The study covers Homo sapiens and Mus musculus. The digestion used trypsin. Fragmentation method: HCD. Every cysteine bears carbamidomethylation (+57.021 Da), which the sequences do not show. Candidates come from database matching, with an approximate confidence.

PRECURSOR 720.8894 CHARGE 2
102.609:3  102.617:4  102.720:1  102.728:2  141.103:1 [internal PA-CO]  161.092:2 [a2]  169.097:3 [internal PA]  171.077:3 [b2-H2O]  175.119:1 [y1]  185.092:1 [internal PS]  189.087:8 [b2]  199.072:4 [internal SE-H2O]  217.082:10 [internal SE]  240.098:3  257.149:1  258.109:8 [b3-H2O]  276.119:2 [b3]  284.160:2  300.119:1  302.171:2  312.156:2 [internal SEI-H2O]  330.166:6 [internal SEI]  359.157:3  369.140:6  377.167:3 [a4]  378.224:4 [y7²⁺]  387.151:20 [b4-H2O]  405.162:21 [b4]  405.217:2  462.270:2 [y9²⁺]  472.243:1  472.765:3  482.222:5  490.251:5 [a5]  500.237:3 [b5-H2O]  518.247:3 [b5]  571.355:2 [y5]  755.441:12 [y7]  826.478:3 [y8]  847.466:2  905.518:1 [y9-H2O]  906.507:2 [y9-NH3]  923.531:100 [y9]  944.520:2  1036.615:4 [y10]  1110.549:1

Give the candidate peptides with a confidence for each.
STSEIPAPSPIVSR (prob. 0.99)

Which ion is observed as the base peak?
For m/z 923.531, the assignment is y9: the last 9 residues (PAPSPIVSR), charge 1+.

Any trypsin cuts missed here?
No missed cleavages.

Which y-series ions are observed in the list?
y1, y5, y7, y8, y9 and y10.

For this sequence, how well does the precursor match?
The error is +1.6 ppm relative to the theoretical m/z of 720.8883.